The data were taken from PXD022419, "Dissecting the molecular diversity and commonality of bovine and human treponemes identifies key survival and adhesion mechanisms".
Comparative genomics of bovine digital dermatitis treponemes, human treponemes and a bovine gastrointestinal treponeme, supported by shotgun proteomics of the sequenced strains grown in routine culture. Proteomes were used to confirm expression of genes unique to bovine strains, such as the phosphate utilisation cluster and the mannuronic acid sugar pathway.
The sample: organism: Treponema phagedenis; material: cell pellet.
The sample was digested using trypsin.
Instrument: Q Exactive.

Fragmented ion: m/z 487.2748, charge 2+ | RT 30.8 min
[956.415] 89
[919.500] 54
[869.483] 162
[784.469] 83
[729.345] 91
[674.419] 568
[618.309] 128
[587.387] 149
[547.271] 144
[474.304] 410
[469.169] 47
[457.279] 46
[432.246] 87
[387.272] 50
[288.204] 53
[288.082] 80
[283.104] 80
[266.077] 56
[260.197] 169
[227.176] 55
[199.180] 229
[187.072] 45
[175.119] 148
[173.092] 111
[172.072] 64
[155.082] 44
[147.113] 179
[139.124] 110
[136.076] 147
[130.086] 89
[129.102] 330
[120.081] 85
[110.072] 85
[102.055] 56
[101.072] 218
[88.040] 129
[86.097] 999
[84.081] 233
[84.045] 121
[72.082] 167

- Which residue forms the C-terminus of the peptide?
  Arginine (R)

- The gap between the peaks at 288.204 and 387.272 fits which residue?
  Delta = 99.068; match: valine (V) (residue mass 99.068).

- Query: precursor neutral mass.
  972.535 Da, the result of (m/z minus 1.00728) times 2.

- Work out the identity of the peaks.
  175.12 y1
288.20 y2
387.27 y3
474.30 y4
587.39 y5
674.42 y6
172.07 b2
457.28 y4-NH3
784.47 y7-H2O
283.10 b3-NH3
72.08 imm V
84.05 imm Q-NH3
86.10 imm L/I
101.07 imm Q

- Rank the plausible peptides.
  NGQSISVIR (very high)

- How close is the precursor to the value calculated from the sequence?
  Theory gives m/z 487.2749; the error is then -0.2 ppm.

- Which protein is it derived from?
  1-acyl-sn-glycerol-3-phosphate acyltransferase (FUT82_06700, A0AAE6ISZ9, Treponema phagedenis), residues 127 to 135; it is shared, with other genes numbering 1.